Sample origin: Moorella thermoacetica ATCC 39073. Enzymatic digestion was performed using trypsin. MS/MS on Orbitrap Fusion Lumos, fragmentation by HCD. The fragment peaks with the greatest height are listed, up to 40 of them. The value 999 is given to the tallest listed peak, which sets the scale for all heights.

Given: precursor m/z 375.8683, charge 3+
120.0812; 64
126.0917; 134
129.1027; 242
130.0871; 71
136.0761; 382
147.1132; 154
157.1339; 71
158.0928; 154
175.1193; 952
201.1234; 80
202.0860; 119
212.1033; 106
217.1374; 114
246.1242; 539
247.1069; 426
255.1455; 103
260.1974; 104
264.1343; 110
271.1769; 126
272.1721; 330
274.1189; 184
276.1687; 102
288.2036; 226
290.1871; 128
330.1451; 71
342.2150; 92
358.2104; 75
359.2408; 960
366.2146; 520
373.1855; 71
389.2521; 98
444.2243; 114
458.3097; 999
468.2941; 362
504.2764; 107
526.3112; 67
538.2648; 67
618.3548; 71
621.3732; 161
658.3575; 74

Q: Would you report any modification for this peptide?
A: No reportable modification.

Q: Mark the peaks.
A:
175.1193 → y1 +R
276.1687 → y2 +T
389.2521 → y3 +L
526.3112 → y4 +H
158.0928 → y1-NH3
255.1455 → y4-NH3^2

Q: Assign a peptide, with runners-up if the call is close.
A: IIDEEHLTR
Assignment confidence: almost certain
Other contenders: none found

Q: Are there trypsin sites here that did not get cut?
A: The peptide contains none.

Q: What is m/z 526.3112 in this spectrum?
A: The peak at m/z 526.3112 is the ion y4, which here means the last 4 residues (HLTR), charge 1+.

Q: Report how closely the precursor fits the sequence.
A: The computed m/z is 375.8681; the error is therefore +0.4 ppm.

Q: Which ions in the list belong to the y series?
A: y1, y2, y3 and y4.